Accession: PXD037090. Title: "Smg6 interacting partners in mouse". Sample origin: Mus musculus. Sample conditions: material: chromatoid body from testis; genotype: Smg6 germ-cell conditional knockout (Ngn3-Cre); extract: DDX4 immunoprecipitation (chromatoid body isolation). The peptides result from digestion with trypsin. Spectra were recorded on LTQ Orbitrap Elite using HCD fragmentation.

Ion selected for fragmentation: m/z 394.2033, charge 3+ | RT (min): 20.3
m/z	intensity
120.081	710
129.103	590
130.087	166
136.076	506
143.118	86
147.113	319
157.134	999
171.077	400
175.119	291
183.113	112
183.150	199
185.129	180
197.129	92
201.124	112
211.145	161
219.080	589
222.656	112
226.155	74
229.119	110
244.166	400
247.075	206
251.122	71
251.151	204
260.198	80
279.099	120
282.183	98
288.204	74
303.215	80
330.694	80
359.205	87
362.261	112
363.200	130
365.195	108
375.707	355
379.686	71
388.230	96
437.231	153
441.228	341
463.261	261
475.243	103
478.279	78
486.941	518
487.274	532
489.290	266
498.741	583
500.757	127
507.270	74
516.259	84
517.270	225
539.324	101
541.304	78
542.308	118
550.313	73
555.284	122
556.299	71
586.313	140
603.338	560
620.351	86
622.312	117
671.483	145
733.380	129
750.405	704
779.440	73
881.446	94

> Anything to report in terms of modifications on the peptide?
No reportable modification.

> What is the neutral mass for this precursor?
1179.588 Da, the result of (m/z minus 1.00728) times 3.

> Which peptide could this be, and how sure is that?
ALDMFNWRK - firm, 99%

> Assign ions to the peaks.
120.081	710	imm F
129.103	590	y1-H2O
130.087	166	y1-NH3
136.076	506	?
143.118	86	?
147.113	319	y1
157.134	999	a2
171.077	400	?
175.119	291	?
183.113	112	?
183.150	199	?
185.129	180	b2
197.129	92	?
201.124	112	internal LD-CO
211.145	161	?
219.080	589	internal DM-CO
222.656	112	?
226.155	74	?
229.119	110	internal LD
244.166	400	?
247.075	206	internal DM
251.122	71	?
251.151	204	?
260.198	80	?
279.099	120	?
282.183	98	?
288.204	74	?
303.215	80	y2
330.694	80	?
359.205	87	?
362.261	112	?
363.200	130	?
365.195	108	?
375.707	355	y5++
379.686	71	?
388.230	96	?
437.231	153	?
441.228	341	y6++
463.261	261	?
475.243	103	?
478.279	78	?
486.941	518	?
487.274	532	?
489.290	266	y3
498.741	583	y7++
500.757	127	?
507.270	74	?
516.259	84	?
517.270	225	?
539.324	101	?
541.304	78	?
542.308	118	?
550.313	73	?
555.284	122	y8++
556.299	71	?
586.313	140	y4-NH3
603.338	560	y4
620.351	86	?
622.312	117	?
671.483	145	?
733.380	129	y5-NH3
750.405	704	y5
779.440	73	?
881.446	94	y6